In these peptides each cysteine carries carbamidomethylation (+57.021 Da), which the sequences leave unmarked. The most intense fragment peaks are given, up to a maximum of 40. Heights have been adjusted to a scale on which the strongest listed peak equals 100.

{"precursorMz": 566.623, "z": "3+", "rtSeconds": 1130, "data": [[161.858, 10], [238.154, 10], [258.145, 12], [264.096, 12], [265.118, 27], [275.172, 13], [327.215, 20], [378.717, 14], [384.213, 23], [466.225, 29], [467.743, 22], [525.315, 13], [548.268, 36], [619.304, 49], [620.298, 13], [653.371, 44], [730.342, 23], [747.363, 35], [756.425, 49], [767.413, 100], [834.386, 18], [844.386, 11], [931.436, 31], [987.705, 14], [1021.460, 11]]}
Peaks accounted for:
258.145 → y2-NH3
275.172 → y2
327.215 → b3
384.213 → b7++
466.225 → y9++
467.743 → b9-NH3++
525.315 → b5
548.268 → y5
619.304 → y6
653.371 → b6
730.342 → y7-NH3
747.363 → y7
767.413 → b7
834.386 → y8
931.436 → y9
Ranking:
1. AVRPTQNPSQASGEQK, probability 99%
Modifications: none
Molecular formula: C69H116N24O26
Calculated monoisotopic mass: 1696.8493 Da
Matched intensity: 73%
Bond coverage: 9 of 15
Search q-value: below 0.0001
Measured neutral mass: 1696.847 Da

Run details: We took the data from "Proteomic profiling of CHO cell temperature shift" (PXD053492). The material is from Cricetulus griseus. Conditions of this sample: strain: CHO-K1 (monoclonal antibody producing); material: cells; medium: SFM-II; treatment: 37 °C (no shift). The peptides come from proteins digested with trypsin. For these measurements the instrument was Orbitrap Eclipse and fragmentation was done by HCD.